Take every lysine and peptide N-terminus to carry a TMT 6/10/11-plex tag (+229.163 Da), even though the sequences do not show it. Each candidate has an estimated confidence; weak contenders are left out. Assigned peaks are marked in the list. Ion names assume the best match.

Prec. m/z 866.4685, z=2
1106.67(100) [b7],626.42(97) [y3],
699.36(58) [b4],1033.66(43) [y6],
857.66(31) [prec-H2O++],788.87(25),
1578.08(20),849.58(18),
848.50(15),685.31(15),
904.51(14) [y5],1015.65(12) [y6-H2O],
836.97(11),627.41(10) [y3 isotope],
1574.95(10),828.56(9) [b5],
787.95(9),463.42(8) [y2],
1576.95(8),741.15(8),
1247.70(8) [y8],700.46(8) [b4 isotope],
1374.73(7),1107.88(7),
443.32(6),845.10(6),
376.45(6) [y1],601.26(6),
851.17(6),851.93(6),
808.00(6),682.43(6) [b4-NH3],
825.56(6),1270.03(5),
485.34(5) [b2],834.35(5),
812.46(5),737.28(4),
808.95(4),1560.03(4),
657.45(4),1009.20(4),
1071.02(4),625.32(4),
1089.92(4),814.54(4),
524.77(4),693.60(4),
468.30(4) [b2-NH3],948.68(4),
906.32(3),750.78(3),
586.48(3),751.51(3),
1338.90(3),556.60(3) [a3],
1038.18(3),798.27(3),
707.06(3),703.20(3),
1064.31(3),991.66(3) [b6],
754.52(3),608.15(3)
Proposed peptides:
#1 VRVDEYDYSK | 99%
Elemental formula: C72[13C]8H124N16[15N]2O24; Theoretical neutral mass: 1730.9245 Da; Error: -1.2 ppm; Matched intensity: 59%; Backbone bonds with an ion: 7 of 9; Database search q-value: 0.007; Source protein: Succinate dehydrogenase [ubiquinone] flavoprotein subunit, mitochondrial (Sdha, Q8K2B3); Taxon: Mus musculus; Order not shown by the fragments: V1-R2, V3-D4

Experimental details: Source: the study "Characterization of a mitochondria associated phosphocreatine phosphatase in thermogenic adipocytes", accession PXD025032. The specimen is from Mus musculus. The sample was digested using trypsin. The fragmentation method was CID, and the measurements were made on Orbitrap Fusion Lumos. Expect fragment mass errors of up to 0.5 m/z.